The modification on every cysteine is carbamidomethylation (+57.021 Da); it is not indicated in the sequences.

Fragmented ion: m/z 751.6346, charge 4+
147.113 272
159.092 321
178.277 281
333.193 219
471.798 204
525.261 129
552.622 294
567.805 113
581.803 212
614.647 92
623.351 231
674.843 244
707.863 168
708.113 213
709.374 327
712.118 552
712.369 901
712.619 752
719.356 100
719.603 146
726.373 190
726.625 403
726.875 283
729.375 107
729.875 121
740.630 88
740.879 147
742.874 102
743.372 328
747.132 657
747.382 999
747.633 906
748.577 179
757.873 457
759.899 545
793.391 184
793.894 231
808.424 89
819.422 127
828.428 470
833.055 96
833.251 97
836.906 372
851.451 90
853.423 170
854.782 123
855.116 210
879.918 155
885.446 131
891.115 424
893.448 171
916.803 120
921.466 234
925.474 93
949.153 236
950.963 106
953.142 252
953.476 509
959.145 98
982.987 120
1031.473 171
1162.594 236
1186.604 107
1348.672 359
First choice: TGPGEHLRNSLWHTGDTSDQVRLLWK, secure
PTMs: none
Elemental formula: C132H203N41O40
Monoisotopic mass: 3002.5111 Da
Mass error: -0.6 ppm
Share of listed intensity explained: 77%
Bonds covered: 14 of 25
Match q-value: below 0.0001
Measured neutral mass: 3002.509 Da
Residues whose order the peaks leave open: G4-E5, H6-S10, G15-D16, T17-D19, Q20-L23
What each peak is:
- 147.11: y1+
- 159.09: Imm-W
- 333.19: y2+
- 471.80: y7++
- 525.26: b10++
- 552.62: y14+++
- 581.80: b11++
- 614.65: y15+++
- 623.35: y10++
- 674.84: b12++
- 709.37: y12++
- 712.12: y24++++
- 712.37: y24++++ isotope
- 712.62: y24++++ 2nd isotope
- 726.37: y25++++
- 726.63: y25++++ isotope
- 726.88: y25++++ 2nd isotope
- 743.37: b13++
- 747.13: p-H2O++++
- 747.38: p-NH3++++
- 747.63: p-NH3++++ isotope
- 759.90: y13++
- 793.89: b14++
- 819.42: y14-H2O++
- 828.43: y14++
- 853.42: b23+++
- 854.78: y21+++
- 855.12: y21+++ isotope
- 879.92: b16++
- 891.12: b24+++
- 916.80: y23+++
- 921.47: y15++
- 949.15: y24+++
- 953.14: b25+++
- 953.48: b25+++ isotope
- 1031.47: b19++
- 1162.59: b11+
- 1348.67: b12+

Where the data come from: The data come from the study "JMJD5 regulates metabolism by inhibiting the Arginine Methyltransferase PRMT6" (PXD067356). Species in the dataset: Homo sapiens and Mus musculus. Proteins were cut into peptides with trypsin. Instrument: Orbitrap Fusion Lumos, HCD.